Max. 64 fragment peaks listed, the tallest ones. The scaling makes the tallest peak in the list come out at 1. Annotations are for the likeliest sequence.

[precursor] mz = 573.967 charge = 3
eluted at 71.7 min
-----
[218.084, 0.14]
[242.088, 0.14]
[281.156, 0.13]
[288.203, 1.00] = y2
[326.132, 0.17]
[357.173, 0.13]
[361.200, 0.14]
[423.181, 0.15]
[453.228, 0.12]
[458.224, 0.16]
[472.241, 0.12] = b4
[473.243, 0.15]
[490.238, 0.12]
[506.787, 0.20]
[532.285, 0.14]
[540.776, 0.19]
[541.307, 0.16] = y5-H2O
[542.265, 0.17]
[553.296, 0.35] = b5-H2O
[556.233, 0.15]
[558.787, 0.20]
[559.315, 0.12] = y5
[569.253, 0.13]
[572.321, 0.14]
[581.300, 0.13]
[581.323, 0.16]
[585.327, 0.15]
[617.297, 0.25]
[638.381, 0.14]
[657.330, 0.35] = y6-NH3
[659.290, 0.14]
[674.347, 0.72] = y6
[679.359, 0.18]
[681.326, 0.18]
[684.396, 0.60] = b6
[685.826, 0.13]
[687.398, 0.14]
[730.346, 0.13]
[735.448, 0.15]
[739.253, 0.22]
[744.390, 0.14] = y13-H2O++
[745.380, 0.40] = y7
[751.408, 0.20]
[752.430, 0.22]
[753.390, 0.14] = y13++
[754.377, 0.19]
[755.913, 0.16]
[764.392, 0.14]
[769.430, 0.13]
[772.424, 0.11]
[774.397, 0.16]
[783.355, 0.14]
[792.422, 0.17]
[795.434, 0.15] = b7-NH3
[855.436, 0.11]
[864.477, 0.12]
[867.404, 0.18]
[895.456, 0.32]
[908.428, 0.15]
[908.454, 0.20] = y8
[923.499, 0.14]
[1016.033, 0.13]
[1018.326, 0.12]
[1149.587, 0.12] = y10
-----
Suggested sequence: TLQEVLQYAN(deam)GVDIR
Estimated confidence: 0.99
Intensity explained: 37%
Bond coverage: 9 of 14
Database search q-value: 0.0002
Observed mass: 1718.879 Da
Order not fixed by the main ion series: T1-L2, Q3-E4, G11-D13, I14-R15

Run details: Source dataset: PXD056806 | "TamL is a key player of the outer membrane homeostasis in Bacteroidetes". The sample was taken from Flavobacterium johnsoniae. Experimental condition: medium: CYE medium. The peptides result from digestion with trypsin. The peptides were measured on timsTOF Pro.